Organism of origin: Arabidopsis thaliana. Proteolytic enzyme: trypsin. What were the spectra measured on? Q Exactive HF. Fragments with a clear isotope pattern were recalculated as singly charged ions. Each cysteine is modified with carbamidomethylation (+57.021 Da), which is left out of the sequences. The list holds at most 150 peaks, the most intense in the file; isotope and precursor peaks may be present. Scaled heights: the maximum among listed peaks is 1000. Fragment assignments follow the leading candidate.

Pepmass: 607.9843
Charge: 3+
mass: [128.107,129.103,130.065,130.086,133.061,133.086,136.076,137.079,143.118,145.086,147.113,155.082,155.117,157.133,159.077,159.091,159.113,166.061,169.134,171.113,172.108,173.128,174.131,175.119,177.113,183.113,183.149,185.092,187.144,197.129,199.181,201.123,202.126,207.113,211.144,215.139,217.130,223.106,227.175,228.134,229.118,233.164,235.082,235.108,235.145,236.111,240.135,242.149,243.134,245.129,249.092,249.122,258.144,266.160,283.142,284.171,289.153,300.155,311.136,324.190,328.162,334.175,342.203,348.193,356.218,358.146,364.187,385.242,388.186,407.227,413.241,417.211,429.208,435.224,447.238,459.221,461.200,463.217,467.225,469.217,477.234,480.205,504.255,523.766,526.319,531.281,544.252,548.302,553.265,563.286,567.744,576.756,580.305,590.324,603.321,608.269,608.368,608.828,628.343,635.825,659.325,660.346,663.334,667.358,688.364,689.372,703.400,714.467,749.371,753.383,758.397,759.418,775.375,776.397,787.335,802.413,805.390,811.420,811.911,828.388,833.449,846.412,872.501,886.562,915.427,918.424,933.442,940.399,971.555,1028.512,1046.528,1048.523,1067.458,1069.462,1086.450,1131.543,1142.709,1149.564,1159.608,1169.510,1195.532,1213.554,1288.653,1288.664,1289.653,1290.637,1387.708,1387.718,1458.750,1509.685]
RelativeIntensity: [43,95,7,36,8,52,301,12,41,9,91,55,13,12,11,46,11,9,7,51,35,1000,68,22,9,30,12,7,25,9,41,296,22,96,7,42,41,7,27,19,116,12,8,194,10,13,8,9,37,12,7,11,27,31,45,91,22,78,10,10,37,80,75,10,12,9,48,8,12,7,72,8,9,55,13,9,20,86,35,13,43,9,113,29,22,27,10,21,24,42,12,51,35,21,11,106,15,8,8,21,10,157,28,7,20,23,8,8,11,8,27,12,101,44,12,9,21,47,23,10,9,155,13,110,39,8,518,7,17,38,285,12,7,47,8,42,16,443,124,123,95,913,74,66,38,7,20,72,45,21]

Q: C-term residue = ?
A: The residue is lysine (K).

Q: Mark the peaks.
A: y1 (147.113); y2 (284.171); y3 (447.238); y4 (504.255); y5 (603.321); y6 (660.346); y7 (775.375); y7(2+) (388.186); y8 (846.412); y9 (933.442); y9(2+) (467.225); y10 (1046.528); y10(2+) (523.766); y11 (1159.608); y11(2+) (580.305); y12 (1288.653); y13 (1387.718); y14 (1458.750); y15(2+) (811.420); b2 (201.123); b3 (364.187); b4 (435.224); b6 (663.334); y1-H2O (129.103); y1-NH3 (130.086); y2-H2O (266.160); y9-H2O (915.427); y10-H2O (1028.512); y12-H2O(2+) (635.825); y15-H2O(2+) (802.413); b2-H2O (183.113); b4-H2O (417.211); a2 (173.128); a4 (407.227); internal AV-CO (143.118); internal SA (159.077); internal AV (171.113); internal LL-CO (199.181); internal YA-CO (207.113); internal EL-CO (215.139); internal LL (227.175); internal VE (229.118); internal YA (235.108); internal EL (243.134); internal AVE (300.155); internal VEL-H2O (324.190); internal VYA (334.175); internal VEL (342.203); internal ELL (356.218); internal LLSA (385.242); internal AVEL (413.241); internal YAVE (463.217); imm. Y (136.076); imm. Y M+1 (137.079); a2 M+1 (174.131); b2 M+1 (202.126); internal YA M+1 (236.111); y12 M+1 (1289.653)

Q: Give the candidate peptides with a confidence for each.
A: TVYAVELLSADGVGYHK
P(correct): 0.99

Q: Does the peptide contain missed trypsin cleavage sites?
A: Zero missed sites.

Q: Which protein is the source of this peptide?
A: LIM domain-containing protein WLIM2b (WLIM2B, Q9M047), residues 16 to 32; the same sequence is also encoded elsewhere (other genes: 2).